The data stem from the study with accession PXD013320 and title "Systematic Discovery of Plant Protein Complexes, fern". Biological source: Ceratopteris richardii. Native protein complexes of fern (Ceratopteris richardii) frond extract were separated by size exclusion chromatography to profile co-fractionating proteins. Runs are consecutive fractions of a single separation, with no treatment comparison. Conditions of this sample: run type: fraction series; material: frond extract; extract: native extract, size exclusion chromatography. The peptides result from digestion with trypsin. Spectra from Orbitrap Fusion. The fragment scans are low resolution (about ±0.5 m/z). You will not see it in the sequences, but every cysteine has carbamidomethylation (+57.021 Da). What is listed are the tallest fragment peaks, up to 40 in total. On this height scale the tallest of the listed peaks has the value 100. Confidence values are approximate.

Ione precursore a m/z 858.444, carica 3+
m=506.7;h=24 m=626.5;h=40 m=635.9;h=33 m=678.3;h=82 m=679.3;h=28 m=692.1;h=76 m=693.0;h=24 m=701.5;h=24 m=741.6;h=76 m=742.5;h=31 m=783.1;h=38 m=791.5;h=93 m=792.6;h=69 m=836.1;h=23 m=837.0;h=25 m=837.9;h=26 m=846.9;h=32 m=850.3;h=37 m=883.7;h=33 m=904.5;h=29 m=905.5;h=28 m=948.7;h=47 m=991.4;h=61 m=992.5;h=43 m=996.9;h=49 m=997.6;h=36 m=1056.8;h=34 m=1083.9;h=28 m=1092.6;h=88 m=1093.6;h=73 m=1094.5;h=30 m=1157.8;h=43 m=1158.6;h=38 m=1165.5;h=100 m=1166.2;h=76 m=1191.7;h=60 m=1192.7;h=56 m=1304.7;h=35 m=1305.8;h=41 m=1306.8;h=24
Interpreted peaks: b9 2+ at 506.7, y6 at 678.3, b13 2+ at 692.1, b14 2+ at 741.6, y7 at 791.5, y16 2+ at 850.3, y8 at 904.5, b18 2+ at 948.7, y9 at 991.4, y9 iso1 at 992.5, y19 2+ at 996.9, b20 2+ at 1056.8, y21 2+ at 1083.9, y10 at 1092.6, y10 iso1 at 1093.6, b22 2+ at 1157.8, y22 2+ at 1165.5, y11 at 1191.7, y11 iso1 at 1192.7, y12 at 1304.7
Candidate sequences:
- PM(+15.99)YSSPPVHGSLLVTSILTDSDLK (confidence 99%)
Formula: C114H185N27O38S; Calculated monoisotopic mass: 2572.3095 Da; Cleavages seen: 14 of 23; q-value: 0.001; Measured neutral mass: 2572.310 Da; Residues whose order the peaks leave open: P1-M2, P6-V8, G10-L12, T19-D20, S21-D22, L23-K24